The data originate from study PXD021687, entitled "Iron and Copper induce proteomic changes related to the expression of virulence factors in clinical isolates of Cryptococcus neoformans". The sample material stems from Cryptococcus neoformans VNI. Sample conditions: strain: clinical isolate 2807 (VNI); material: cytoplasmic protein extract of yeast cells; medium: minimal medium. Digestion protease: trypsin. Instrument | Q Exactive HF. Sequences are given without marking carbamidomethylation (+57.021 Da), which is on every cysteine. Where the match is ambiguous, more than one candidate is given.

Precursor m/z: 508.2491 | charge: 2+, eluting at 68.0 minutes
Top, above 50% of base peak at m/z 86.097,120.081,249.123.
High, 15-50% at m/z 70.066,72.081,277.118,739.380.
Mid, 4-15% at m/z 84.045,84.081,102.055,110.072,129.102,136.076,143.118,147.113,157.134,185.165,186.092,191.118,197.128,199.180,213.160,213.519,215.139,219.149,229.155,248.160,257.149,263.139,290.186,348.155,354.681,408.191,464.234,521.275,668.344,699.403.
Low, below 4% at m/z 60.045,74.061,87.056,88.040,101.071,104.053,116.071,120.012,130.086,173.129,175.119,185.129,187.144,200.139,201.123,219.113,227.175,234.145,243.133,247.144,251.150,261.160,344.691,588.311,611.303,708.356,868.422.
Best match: FEAFLCTK
Reliability: 0.99
Chemical formula: C47H70N10O13S; Theoretical neutral mass: 1014.4845 Da; Precursor mass error: -0.8 ppm; Share of listed intensity explained: 64%; Protein: Lysine--tRNA ligase (CNAG_04179, J9VU49); Position in protein: 517-524; Species: Cryptococcus neoformans; Residues whose order the peaks leave open: none
Peak identities: 120.081 is immonium F, 249.123 is a2+, 86.097 is immonium L/I, 277.118 is b2+, 739.380 is y6+, 129.102 is y1-H2O+, 521.275 is y4+, 348.155 is b3+, 408.191 is y3+, 668.344 is y5+, 147.113 is y1+, 248.160 is y2+, 102.055 is immonium E, 84.081 is immonium K-NH3, 84.045 is immonium E-H2O, 191.118 is internal AF-CO, 219.113 is internal AF, 74.061 is immonium T, 130.086 is y1-NH3+, 261.160 is internal FL, 868.422 is y7+